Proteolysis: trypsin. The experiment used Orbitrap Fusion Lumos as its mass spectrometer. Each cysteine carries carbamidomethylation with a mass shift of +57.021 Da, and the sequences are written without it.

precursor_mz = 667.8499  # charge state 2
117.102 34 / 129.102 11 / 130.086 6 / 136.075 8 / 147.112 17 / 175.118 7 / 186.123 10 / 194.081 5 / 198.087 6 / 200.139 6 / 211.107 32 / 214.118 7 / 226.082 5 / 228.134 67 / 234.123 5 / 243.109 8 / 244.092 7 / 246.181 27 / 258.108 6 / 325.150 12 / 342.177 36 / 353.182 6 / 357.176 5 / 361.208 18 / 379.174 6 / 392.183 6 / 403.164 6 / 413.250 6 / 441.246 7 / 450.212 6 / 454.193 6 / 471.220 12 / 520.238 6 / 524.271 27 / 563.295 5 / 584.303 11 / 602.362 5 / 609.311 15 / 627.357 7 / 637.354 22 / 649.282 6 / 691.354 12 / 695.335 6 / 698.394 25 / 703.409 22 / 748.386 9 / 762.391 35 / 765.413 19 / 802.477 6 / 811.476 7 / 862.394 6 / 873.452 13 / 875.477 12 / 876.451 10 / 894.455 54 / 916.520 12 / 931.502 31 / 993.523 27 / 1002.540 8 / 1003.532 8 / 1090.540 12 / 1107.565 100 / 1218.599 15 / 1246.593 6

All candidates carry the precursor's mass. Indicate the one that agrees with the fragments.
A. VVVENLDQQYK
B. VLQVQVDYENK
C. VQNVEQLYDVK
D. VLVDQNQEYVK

VQNVEQLYDVK, choice C. Matched b and y fragment ions: 1 for A, 1 for B, 12 for C and 2 for D.

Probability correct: 0.99
What each peak is:
- y1-H2O, 129.102
- y1-NH3, 130.086
- Y immonium, 136.075
- y1, 147.112
- internal NV-CO, 186.123
- a2, 200.139
- b2-NH3, 211.107
- internal NV, 214.118
- b2, 228.134
- internal QN, 243.109
- y2, 246.181
- internal EQ, 258.108
- b3-NH3, 325.150
- b3, 342.177
- internal VEQ, 357.176
- y3, 361.208
- internal LYD, 392.183
- a4, 413.250
- b4, 441.246
- internal QNVE, 471.220
- internal QLYD, 520.238
- y4, 524.271
- y10-H2O++, 609.311
- y5, 637.354
- y6-NH3, 748.386
- y6, 765.413
- y7-H2O, 876.451
- y7, 894.455
- y8, 993.523
- y9-NH3, 1090.540
- y9, 1107.565
- y10-NH3, 1218.599
Probably co-isolated: ASNFNVTTGGVIR, charge 2, m/z 668.35; its peaks: y1 175.118, y6 602.362, y7 703.409, y8 802.477, y9 916.520